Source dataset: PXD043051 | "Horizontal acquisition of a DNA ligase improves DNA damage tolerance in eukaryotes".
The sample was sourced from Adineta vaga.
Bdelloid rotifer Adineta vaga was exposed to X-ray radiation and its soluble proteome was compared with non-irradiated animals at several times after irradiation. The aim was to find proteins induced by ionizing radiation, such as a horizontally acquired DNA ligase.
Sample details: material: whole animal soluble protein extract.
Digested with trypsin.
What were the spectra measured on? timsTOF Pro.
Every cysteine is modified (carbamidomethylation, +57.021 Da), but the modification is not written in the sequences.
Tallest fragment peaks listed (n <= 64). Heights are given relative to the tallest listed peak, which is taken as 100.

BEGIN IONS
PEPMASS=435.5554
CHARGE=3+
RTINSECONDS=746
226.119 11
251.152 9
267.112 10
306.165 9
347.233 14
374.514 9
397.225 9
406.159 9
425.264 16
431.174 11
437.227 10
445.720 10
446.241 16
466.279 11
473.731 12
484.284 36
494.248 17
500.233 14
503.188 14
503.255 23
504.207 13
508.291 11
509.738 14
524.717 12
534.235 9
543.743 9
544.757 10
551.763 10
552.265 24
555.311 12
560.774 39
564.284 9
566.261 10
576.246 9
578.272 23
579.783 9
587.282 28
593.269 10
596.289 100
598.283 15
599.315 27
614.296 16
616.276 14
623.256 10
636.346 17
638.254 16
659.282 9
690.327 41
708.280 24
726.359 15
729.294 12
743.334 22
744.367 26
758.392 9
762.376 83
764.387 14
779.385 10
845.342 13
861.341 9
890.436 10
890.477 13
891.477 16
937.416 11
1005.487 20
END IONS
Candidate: LADDKYDHSIK
Posterior probability: 0.99
Close rivals: none
Theoretical neutral mass: 1303.6408 Da; Bonds covered: 9 of 10; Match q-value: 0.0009; Neutral mass: 1303.644 Da; Stretches of unproven order: S9-I10
Peak assignments: 347.23 y3, 437.23 y7-NH3^2+, 466.28 y4-H2O, 484.28 y4, 494.25 y8-H2O^2+, 503.19 YDHS internal, 503.26 y8^2+, 551.76 y9-H2O^2+, 560.77 y9^2+, 579.78 b10^2+, 587.28 y10-H2O^2+, 596.29 y10^2+, 599.32 y5, 744.37 y6-H2O, 762.38 y6, 890.48 y7, 1005.49 y8